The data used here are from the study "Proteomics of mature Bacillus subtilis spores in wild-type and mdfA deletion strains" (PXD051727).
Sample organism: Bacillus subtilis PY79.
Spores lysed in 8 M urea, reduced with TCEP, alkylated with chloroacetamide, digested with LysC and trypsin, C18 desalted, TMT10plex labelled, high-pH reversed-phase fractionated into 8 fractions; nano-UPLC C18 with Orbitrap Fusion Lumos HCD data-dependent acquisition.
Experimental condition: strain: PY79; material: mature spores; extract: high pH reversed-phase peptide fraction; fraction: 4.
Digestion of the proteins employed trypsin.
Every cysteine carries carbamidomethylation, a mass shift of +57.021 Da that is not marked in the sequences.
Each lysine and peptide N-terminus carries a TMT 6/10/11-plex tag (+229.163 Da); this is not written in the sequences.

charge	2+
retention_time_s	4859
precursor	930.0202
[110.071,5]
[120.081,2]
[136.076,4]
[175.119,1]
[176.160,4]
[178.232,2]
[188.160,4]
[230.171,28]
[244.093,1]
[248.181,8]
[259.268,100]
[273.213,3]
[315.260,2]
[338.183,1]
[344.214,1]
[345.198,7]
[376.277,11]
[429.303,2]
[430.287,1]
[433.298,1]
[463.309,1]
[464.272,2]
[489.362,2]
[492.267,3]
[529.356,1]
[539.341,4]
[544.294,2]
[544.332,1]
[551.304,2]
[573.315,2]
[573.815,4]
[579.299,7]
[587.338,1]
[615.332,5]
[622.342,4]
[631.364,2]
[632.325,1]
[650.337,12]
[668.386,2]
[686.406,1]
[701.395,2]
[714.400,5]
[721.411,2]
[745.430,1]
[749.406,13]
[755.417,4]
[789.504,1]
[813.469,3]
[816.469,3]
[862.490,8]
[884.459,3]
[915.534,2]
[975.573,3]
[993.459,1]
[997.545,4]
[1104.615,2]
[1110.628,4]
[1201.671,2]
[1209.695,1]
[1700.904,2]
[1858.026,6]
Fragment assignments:
376.277,y1+
539.341,y2+
668.386,y3+
755.417,y4+
884.459,y5+
997.545,y6+
1110.628,y7+
1209.695,y8+
345.198,b1+
492.267,b2+
579.299,b3+
650.337,b4+
749.406,b5+
862.490,b6+
975.573,b7+
1104.615,b8+
632.325,b4-H2O+
464.272,a2+
551.304,a3+
622.342,a4+
721.411,a5+
120.081,imm. F
136.076,imm. Y
230.171,tag ion
Ranking:
  DFSAVLLESEYK, probability 0.90
Bond coverage: 11 of 11
Protein: Immunity protein WapI (wapI, Q07836)
Taxon: Bacillus subtilis
Measured neutral mass: 1858.026 Da
Stretches of unproven order: none